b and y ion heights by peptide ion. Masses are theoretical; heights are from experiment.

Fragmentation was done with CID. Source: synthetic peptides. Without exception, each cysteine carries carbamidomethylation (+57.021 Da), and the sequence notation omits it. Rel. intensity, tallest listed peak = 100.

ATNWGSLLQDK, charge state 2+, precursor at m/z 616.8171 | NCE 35
    (173.092, 1) (b_2)
    (262.140, 15) (y_2)
    (287.135, 16) (b_3)
    (352.203, 1) (y_6^2)
    (390.198, 26) (y_3)
    (473.214, 27) (b_4)
    (503.282, 31) (y_4)
    (530.775, 51) (y_9^2)
    (581.299, 19) (y_10^2)
    (703.398, 21) (y_6)
    (730.352, 12) (b_7)
    (760.420, 100) (y_7)
    (843.436, 12) (b_8)
    (946.499, 34) (y_8)
    (971.495, 14) (b_9)
    (1060.542, 14) (y_9)
    (1086.521, 14) (b_10)
    (1161.590, 1) (y_10)

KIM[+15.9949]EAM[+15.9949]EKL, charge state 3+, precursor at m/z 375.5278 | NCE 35
    (132.102, 5) (y_1)
    (195.114, 2) (b_3^2)
    (195.123, 2) (y_3^2)
    (242.186, 4) (b_2)
    (259.636, 15) (b_4^2)
    (260.197, 15) (y_2)
    (268.641, 24) (y_4^2)
    (295.154, 58) (b_5^2)
    (304.160, 19) (y_5^2)
    (368.672, 33) (b_6^2)
    (368.681, 33) (y_6^2)
    (389.222, 46) (b_3)
    (389.239, 46) (y_3)
    (433.193, 7) (b_7^2)
    (442.199, 11) (y_7^2)
    (497.241, 19) (b_8^2)
    (518.264, 56) (b_4)
    (536.275, 100) (y_4)
    (589.301, 16) (b_5)
    (607.312, 2) (y_5)
    (736.337, 2) (b_6)
    (736.355, 2) (y_6)
    (865.379, 3) (b_7)

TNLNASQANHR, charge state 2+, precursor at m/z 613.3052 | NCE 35
    (175.119, 4) (y_1)
    (216.098, 27) (b_2)
    (312.178, 17) (y_2)
    (313.162, 4) (y_5^2)
    (329.182, 14) (b_3)
    (392.196, 5) (y_7^2)
    (426.221, 36) (y_3)
    (443.225, 21) (b_4)
    (449.218, 30) (y_8^2)
    (497.258, 76) (y_4)
    (505.760, 100) (y_9^2)
    (514.262, 32) (b_5)
    (526.249, 25) (b_10^2)
    (562.781, 16) (y_10^2)
    (601.294, 12) (b_6)
    (625.316, 24) (y_5)
    (712.349, 83) (y_6)
    (729.353, 5) (b_7)
    (783.386, 62) (y_7)
    (800.390, 4) (b_8)
    (897.429, 48) (y_8)
    (914.433, 3) (b_9)
    (1010.513, 14) (y_9)
    (1051.492, 14) (b_10)
    (1124.556, 1) (y_10)

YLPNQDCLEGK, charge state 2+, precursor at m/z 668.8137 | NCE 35
    (204.134, 1) (y_2)
    (277.155, 3) (b_2)
    (333.177, 1) (y_3)
    (361.163, 1) (y_6^2)
    (374.207, 1) (b_3)
    (425.192, 1) (y_7^2)
    (446.261, 1) (y_4)
    (482.214, 1) (y_8^2)
    (488.250, 1) (b_4)
    (530.740, 100) (y_9^2)
    (587.282, 1) (y_10^2)
    (606.292, 1) (y_5)
    (616.309, 1) (b_5)
    (721.319, 2) (y_6)
    (731.336, 1) (b_6)
    (849.377, 1) (y_7)
    (891.367, 1) (b_7)
    (963.420, 1) (y_8)
    (1004.451, 1) (b_8)
    (1060.473, 17) (y_9)
    (1133.493, 1) (b_9)
    (1173.557, 1) (y_10)
    (1190.515, 1) (b_10)

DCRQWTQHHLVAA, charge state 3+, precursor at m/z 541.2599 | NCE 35
    (161.092, 2) (y_2)
    (260.160, 5) (y_3)
    (276.065, 1) (b_2)
    (324.185, 1) (y_6^2)
    (373.245, 1) (y_4)
    (373.656, 1) (b_5^2)
    (388.214, 1) (y_7^2)
    (424.179, 2) (b_6^2)
    (432.166, 11) (b_3)
    (438.738, 5) (y_8^2)
    (488.209, 55) (b_7^2)
    (510.303, 6) (y_5)
    (531.778, 49) (y_9^2)
    (556.738, 1) (b_8^2)
    (560.225, 1) (b_4)
    (625.268, 23) (b_9^2)
    (647.362, 3) (y_6)
    (673.857, 11) (y_11^2)
    (681.810, 29) (b_10^2)
    (731.344, 100) (b_11^2)
    (746.304, 1) (b_5)
    (753.873, 1) (y_12^2)
    (766.862, 17) (b_12^2)
    (775.421, 1) (y_7)
    (847.352, 1) (b_6)
    (876.469, 1) (y_8)
    (975.410, 1) (b_7)
    (1062.548, 1) (y_9)
    (1112.469, 1) (b_8)

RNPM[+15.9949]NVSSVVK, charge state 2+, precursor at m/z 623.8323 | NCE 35
    (246.181, 31) (y_2)
    (260.160, 1) (y_5^2)
    (271.151, 7) (b_2)
    (309.695, 1) (y_6^2)
    (315.145, 5) (b_5^2)
    (345.250, 9) (y_3)
    (364.679, 24) (b_6^2)
    (366.716, 1) (y_7^2)
    (368.204, 1) (b_3)
    (408.195, 10) (b_7^2)
    (432.282, 12) (y_4)
    (440.234, 2) (y_8^2)
    (451.711, 6) (b_8^2)
    (488.760, 5) (y_9^2)
    (501.245, 13) (b_9^2)
    (515.240, 8) (b_4)
    (519.314, 20) (y_5)
    (545.782, 2) (y_10^2)
    (550.779, 12) (b_10^2)
    (618.382, 2) (y_6)
    (629.282, 6) (b_5)
    (728.351, 25) (b_6)
    (732.425, 5) (y_7)
    (815.383, 16) (b_7)
    (879.460, 1) (y_8)
    (902.415, 28) (b_8)
    (976.513, 13) (y_9)
    (1001.483, 100) (b_9)
    (1090.556, 9) (y_10)
    (1100.552, 88) (b_10)

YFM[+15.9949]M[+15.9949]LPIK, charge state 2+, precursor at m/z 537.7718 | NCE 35
    (260.197, 7) (y_2)
    (309.188, 3) (y_5^2)
    (311.139, 22) (b_2)
    (357.250, 38) (y_3)
    (382.706, 6) (y_6^2)
    (456.240, 32) (y_7^2)
    (458.174, 17) (b_3)
    (470.334, 24) (y_4)
    (605.210, 12) (b_4)
    (617.369, 26) (y_5)
    (718.294, 27) (b_5)
    (764.404, 100) (y_6)
    (815.347, 7) (b_6)
    (911.473, 12) (y_7)
    (928.431, 27) (b_7)

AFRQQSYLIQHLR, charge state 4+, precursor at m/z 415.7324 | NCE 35
    (175.119, 2) (y_1)
    (185.112, 1) (y_4^3)
    (188.111, 1) (b_3^2)
    (213.135, 2) (y_3^2)
    (219.113, 9) (b_2)
    (222.806, 1) (y_5^3)
    (252.140, 2) (b_4^2)
    (260.501, 11) (y_6^3)
    (277.164, 3) (y_4^2)
    (288.203, 3) (y_2)
    (314.855, 3) (y_7^3)
    (316.169, 9) (b_5^2)
    (333.706, 9) (y_5^2)
    (343.866, 3) (y_8^3)
    (359.685, 11) (b_6^2)
    (375.214, 4) (b_3)
    (386.552, 1) (y_9^3)
    (390.248, 29) (y_6^2)
    (425.262, 4) (y_3)
    (441.217, 2) (b_7^2)
    (458.242, 1) (b_11^3)
    (471.780, 57) (y_7^2)
    (481.272, 100) (y_11^3)
    (497.759, 4) (b_8^2)
    (503.272, 6) (b_4)
    (515.296, 48) (y_8^2)
    (530.295, 41) (y_12^3)
    (553.320, 6) (y_4)
    (554.301, 3) (b_9^2)
    (579.325, 3) (y_9^2)
    (618.330, 1) (b_10^2)
    (631.331, 2) (b_5)
    (643.354, 1) (y_10^2)
    (666.405, 2) (y_5)
    (686.860, 1) (b_11^2)
    (718.363, 2) (b_6)
    (743.402, 1) (b_12^2)
    (779.489, 1) (y_6)
    (881.426, 1) (b_7)
    (942.552, 1) (y_7)
    (994.510, 1) (b_8)

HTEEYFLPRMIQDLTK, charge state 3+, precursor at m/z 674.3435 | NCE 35
    (239.114, 7) (b_2)
    (248.160, 5) (y_2)
    (249.103, 1) (b_4^2)
    (359.211, 1) (y_6^2)
    (361.245, 22) (y_3)
    (368.156, 1) (b_3)
    (404.169, 3) (b_6^2)
    (476.271, 3) (y_4)
    (497.199, 3) (b_4)
    (509.237, 1) (b_8^2)
    (551.308, 7) (y_9^2)
    (587.288, 3) (b_9^2)
    (604.330, 2) (y_5)
    (607.850, 5) (y_10^2)
    (652.808, 8) (b_10^2)
    (660.262, 10) (b_5)
    (681.384, 3) (y_11^2)
    (709.350, 3) (b_11^2)
    (717.414, 1) (y_6)
    (762.916, 12) (y_12^2)
    (773.380, 5) (b_12^2)
    (807.331, 4) (b_6)
    (827.437, 17) (y_13^2)
    (830.893, 44) (b_13^2)
    (848.455, 2) (y_7)
    (887.435, 15) (b_14^2)
    (891.958, 83) (y_14^2)
    (920.415, 11) (b_7)
    (937.959, 10) (b_15^2)
    (942.482, 100) (y_15^2)
    (1004.556, 1) (y_8)
    (1101.609, 4) (y_9)
    (1173.569, 1) (b_9)
    (1214.693, 1) (y_10)
    (1304.609, 1) (b_10)
    (1361.761, 1) (y_11)
    (1417.693, 1) (b_11)
    (1524.824, 1) (y_12)

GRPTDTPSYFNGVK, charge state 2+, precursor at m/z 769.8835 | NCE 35
    (214.130, 1) (b_2)
    (246.181, 2) (y_2)
    (303.203, 4) (y_3)
    (311.183, 1) (b_3)
    (363.182, 1) (b_7^2)
    (406.698, 1) (b_8^2)
    (407.708, 1) (y_7^2)
    (412.230, 2) (b_4)
    (417.246, 7) (y_4)
    (456.235, 1) (y_8^2)
    (488.230, 1) (b_9^2)
    (527.257, 91) (b_5)
    (561.764, 4) (b_10^2)
    (564.272, 9) (y_10^2)
    (564.314, 9) (y_5)
    (618.786, 2) (b_11^2)
    (628.305, 18) (b_6)
    (647.297, 36) (b_12^2)
    (663.322, 9) (y_12^2)
    (696.831, 10) (b_13^2)
    (725.358, 3) (b_7)
    (727.377, 7) (y_6)
    (741.373, 3) (y_13^2)
    (812.390, 7) (b_8)
    (814.409, 3) (y_7)
    (911.462, 26) (y_8)
    (975.453, 24) (b_9)
    (1012.510, 100) (y_9)
    (1122.521, 20) (b_10)
    (1127.537, 6) (y_10)
    (1228.584, 1) (y_11)
    (1236.564, 13) (b_11)
    (1293.586, 20) (b_12)
    (1325.637, 39) (y_12)
    (1392.654, 31) (b_13)
    (1481.738, 1) (y_13)

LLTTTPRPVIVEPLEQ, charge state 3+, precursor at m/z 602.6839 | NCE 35
    (227.175, 1) (b_2)
    (276.119, 4) (y_2)
    (328.223, 1) (b_3)
    (389.203, 1) (y_3)
    (392.240, 1) (b_7^2)
    (429.271, 1) (b_4)
    (486.256, 8) (y_4)
    (490.300, 2) (b_9^2)
    (530.318, 7) (b_5)
    (596.377, 2) (b_11^2)
    (615.298, 1) (y_5)
    (627.371, 1) (b_6)
    (638.867, 5) (y_11^2)
    (660.898, 7) (b_12^2)
    (689.390, 1) (y_12^2)
    (709.424, 7) (b_13^2)
    (714.367, 1) (y_6)
    (739.914, 1) (y_13^2)
    (765.966, 17) (b_14^2)
    (783.472, 1) (b_7)
    (790.438, 10) (y_14^2)
    (827.451, 1) (y_7)
    (830.488, 100) (b_15^2)
    (880.525, 1) (b_8)
    (926.519, 1) (y_8)
    (979.594, 1) (b_9)
    (1023.572, 1) (y_9)
    (1092.678, 1) (b_10)
    (1179.673, 1) (y_10)
    (1191.746, 1) (b_11)
    (1276.726, 1) (y_11)
    (1320.789, 2) (b_12)
    (1377.774, 1) (y_12)
    (1417.841, 1) (b_13)

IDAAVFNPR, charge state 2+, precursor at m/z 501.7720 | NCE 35
    (175.119, 3) (y_1)
    (229.118, 11) (b_2)
    (267.145, 1) (y_4^2)
    (272.172, 10) (y_2)
    (300.155, 11) (b_3)
    (316.679, 2) (y_5^2)
    (352.198, 1) (y_6^2)
    (371.193, 17) (b_4)
    (386.215, 16) (y_3)
    (387.716, 7) (y_7^2)
    (445.230, 5) (y_8^2)
    (470.261, 46) (b_5)
    (533.283, 100) (y_4)
    (617.329, 9) (b_6)
    (632.352, 43) (y_5)
    (703.389, 14) (y_6)
    (731.372, 5) (b_7)
    (774.426, 19) (y_7)
    (828.425, 1) (b_8)
    (889.453, 3) (y_8)

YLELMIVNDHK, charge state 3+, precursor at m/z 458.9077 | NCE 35
    (142.589, 1) (y_2^2)
    (147.113, 1) (y_1)
    (200.103, 1) (y_3^2)
    (257.124, 1) (y_4^2)
    (277.155, 12) (b_2)
    (284.172, 1) (y_2)
    (306.659, 2) (y_5^2)
    (363.201, 2) (y_6^2)
    (399.199, 1) (y_3)
    (406.197, 2) (b_3)
    (428.721, 3) (y_7^2)
    (485.263, 9) (y_8^2)
    (513.242, 5) (y_4)
    (519.281, 2) (b_4)
    (549.784, 100) (y_9^2)
    (606.326, 26) (y_10^2)
    (612.310, 6) (y_5)
    (614.805, 1) (b_10^2)
    (650.322, 4) (b_5)
    (725.394, 3) (y_6)
    (763.406, 2) (b_6)
    (856.435, 1) (y_7)
    (862.474, 1) (b_7)
    (969.519, 1) (y_8)
    (1091.544, 1) (b_9)